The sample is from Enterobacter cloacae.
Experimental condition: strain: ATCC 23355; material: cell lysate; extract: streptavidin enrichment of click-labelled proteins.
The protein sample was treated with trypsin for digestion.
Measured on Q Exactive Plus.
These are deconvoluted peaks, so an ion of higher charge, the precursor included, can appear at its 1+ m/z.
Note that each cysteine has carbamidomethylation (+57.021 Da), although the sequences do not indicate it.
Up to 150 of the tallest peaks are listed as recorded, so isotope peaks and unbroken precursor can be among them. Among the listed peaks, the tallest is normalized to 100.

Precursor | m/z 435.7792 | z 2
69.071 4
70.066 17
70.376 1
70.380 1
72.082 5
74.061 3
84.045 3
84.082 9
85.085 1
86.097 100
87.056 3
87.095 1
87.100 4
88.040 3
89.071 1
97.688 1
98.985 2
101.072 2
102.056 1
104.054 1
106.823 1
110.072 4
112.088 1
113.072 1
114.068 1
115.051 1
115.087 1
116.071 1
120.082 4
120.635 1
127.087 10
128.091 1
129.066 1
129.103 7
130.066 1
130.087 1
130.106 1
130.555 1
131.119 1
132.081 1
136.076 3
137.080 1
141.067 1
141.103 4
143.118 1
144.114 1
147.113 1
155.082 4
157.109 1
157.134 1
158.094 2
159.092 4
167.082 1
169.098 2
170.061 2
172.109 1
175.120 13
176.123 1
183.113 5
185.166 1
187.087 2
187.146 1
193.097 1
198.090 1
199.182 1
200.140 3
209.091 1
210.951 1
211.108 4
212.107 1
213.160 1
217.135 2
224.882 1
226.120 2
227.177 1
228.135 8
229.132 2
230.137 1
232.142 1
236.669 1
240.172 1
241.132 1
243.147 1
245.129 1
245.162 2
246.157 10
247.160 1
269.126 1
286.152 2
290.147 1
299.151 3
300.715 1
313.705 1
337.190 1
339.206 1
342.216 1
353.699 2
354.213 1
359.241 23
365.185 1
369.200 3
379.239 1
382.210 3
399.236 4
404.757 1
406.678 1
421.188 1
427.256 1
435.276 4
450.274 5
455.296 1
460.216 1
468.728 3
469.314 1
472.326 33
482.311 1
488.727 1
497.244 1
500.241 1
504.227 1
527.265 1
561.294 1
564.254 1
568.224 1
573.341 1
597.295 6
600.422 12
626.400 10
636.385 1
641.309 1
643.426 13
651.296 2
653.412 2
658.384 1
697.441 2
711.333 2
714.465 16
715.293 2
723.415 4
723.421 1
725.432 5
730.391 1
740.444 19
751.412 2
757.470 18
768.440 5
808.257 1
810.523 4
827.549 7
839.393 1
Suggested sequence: REILLAR [probable, 95%]
Modifications: none | Formula: C38H71N13O10 | Calculated monoisotopic mass: 869.5447 Da | Matched intensity: 39% | Bond coverage: 5 of 6 | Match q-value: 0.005 | Taxon: Enterobacter cloacae | Precursor neutral mass: 869.544 Da
Identified fragments:
ion	m/z
immonium E-H2O	84.045
immonium L/I	86.097
immonium L/I isotope	87.100
immonium E	102.056
immonium R-NH3	112.088
y1-H2O	157.109
y1-NH3	158.094
y1	175.120
y1 isotope	176.123
int(IL-CO)	199.182
int(IL)	227.177
y2-NH3	229.132
y2-NH3 isotope	230.137
y4++	236.669
y2	246.157
y2 isotope	247.160
b2-NH3	269.126
b2	286.152
y3-NH3	342.216
y3	359.241
b3-NH3	382.210
b3	399.236
y4-NH3	455.296
y4	472.326